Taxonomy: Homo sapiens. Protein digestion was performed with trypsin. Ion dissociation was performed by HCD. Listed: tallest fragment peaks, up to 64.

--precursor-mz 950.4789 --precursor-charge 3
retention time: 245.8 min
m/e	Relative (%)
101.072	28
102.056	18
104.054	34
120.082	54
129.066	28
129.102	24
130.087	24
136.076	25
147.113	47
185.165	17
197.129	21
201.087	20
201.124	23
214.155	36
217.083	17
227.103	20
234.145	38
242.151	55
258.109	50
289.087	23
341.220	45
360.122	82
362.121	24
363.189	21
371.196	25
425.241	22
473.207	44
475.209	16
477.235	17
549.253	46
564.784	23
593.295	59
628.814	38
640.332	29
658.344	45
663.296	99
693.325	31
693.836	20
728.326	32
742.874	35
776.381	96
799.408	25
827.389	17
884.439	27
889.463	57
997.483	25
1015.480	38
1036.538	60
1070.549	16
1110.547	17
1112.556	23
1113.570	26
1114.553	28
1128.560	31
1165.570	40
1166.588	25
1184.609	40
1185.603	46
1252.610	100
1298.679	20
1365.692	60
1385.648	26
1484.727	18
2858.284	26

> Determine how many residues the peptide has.
Number of residues: 26.

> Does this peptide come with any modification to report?
Modifications to report: none.

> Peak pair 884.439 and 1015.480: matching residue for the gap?
The interval measures 131.041 and matches methionine (M), residue mass 131.040.

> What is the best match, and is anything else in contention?
QLVTSEPEMIGAEVISEFLINGEESK [99%]

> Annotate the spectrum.
101.072 -> a(1) | 102.056 -> imm. E | 104.054 -> imm. M | 120.082 -> imm. F | 129.066 -> internal-GA | 129.102 -> y(1)-H2O | 130.087 -> y(1)-NH3 | 147.113 -> y(1) | 201.087 -> internal-AE | 201.124 -> internal-VT | 214.155 -> a(2) | 217.083 -> internal-SE | 227.103 -> internal-EP | 234.145 -> y(2) | 242.151 -> b(2) | 258.109 -> internal-GAE | 341.220 -> b(3) | 363.189 -> y(3) | 371.196 -> internal-IGAE | 425.241 -> b(4)-NH3 | 475.209 -> y(4)-NH3 | 477.235 -> internal-ISEF | 549.253 -> y(5) | 640.332 -> b(6)-H2O | 658.344 -> b(6) | 663.296 -> y(6) | 776.381 -> y(7) | 884.439 -> b(8) | 889.463 -> y(8) | 1015.480 -> b(9) | 1036.538 -> y(9) | 1110.547 -> b(10)-H2O | 1128.560 -> b(10) | 1165.570 -> y(10) | 1252.610 -> y(11) | 1365.692 -> y(12) | 1484.727 -> b(14)

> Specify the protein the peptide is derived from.
Trafficking protein particle complex subunit 8 (TRAPPC8, Q9Y2L5), residues 795 to 820.

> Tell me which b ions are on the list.
b2, b3, b6, b8, b9, b10 and b14.